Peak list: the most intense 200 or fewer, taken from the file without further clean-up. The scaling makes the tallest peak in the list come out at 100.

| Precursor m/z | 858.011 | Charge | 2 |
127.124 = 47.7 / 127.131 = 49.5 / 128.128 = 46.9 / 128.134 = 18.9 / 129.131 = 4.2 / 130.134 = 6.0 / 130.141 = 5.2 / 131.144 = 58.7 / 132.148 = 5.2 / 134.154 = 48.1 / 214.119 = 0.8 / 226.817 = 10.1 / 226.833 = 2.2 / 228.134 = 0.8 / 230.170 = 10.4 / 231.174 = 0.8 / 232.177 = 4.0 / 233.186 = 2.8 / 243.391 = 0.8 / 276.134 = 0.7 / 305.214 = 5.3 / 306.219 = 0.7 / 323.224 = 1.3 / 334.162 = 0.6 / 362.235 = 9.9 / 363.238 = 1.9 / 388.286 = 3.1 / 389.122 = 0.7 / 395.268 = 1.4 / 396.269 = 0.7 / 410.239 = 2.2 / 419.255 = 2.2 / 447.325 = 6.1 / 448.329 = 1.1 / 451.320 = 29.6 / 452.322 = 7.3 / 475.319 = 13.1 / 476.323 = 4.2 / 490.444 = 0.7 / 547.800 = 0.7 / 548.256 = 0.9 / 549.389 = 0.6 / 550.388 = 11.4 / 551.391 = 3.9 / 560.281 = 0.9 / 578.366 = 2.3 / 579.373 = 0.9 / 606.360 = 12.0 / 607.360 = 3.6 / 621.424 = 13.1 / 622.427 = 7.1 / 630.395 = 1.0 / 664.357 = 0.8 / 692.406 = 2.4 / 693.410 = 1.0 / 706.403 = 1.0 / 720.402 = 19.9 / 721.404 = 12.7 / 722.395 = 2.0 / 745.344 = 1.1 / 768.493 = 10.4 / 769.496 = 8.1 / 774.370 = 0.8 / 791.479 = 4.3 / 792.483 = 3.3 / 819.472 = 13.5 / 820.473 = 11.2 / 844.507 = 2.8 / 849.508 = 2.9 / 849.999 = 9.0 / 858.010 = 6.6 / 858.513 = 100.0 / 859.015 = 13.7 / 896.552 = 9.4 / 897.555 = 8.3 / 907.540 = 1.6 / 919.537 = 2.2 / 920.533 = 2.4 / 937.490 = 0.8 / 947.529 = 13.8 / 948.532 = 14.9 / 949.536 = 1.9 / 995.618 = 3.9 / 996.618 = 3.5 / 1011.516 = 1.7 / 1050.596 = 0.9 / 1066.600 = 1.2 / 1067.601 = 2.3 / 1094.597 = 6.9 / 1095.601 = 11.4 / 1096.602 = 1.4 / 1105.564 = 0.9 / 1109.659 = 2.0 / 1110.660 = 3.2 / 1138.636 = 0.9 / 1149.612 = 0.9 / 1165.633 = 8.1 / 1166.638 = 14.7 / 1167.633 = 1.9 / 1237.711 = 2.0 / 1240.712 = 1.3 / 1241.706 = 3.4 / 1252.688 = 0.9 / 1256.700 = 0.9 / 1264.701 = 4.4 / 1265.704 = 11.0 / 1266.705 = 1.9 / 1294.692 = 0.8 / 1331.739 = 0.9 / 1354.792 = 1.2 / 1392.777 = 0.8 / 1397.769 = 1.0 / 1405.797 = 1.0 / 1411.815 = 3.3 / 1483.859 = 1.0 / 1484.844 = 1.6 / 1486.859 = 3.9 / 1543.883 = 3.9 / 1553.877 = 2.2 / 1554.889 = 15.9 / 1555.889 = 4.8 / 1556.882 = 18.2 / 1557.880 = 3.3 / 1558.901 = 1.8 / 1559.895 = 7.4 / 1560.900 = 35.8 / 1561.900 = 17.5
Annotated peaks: y1 (451.320), y2 (550.388), y3 (621.424), y4 (768.493), y5 (896.552), y6 (995.618), y7 (1109.659), y8 (1240.712), b1 (362.235), b2 (475.319), b3 (606.360), b4 (720.402), b5 (819.472), b6 (947.529), b7 (1094.597), b8 (1165.633), b9 (1264.701), a2 (447.325), a3 (578.366), a4 (692.406), a5 (791.479), a6 (919.537), a7 (1066.600), prec++ (858.010), int NV (214.119), int VQ (228.134), int QF (276.134), cleaved tag (305.214), reporter (127.124), reporter (127.131), reporter (128.128), reporter (128.134), reporter (129.131), reporter (130.134), reporter (130.141), reporter (131.144), reporter (132.148), reporter (134.154), cleaved tag M+1 (306.219), b1 M+1 (363.238), a2 M+1 (448.329), y1 M+1 (452.322), b2 M+1 (476.323), y2 M+1 (551.391), a3 M+1 (579.373), b3 M+1 (607.360), y3 M+1 (622.427), a4 M+1 (693.410), b4 M+1 (721.404), y4 M+1 (769.496), a5 M+1 (792.483), b5 M+1 (820.473), y5 M+1 (897.555), a6 M+1 (920.533), b6 M+1 (948.532), b6 M+2 (949.536), y6 M+1 (996.618)
Call: [TMTpro]-GLMNVQFAVK[TMTpro]
Conf.: almost certain
Elemental formula: C66[13C]14H133N15[15N]4O19S
Calculated mass: 1714.0097 Da
Explained intensity: 62%
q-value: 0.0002
Order not fixed by the main ion series: none

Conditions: Proteins were cut into peptides with trypsin. Instrument used: Orbitrap Fusion Lumos.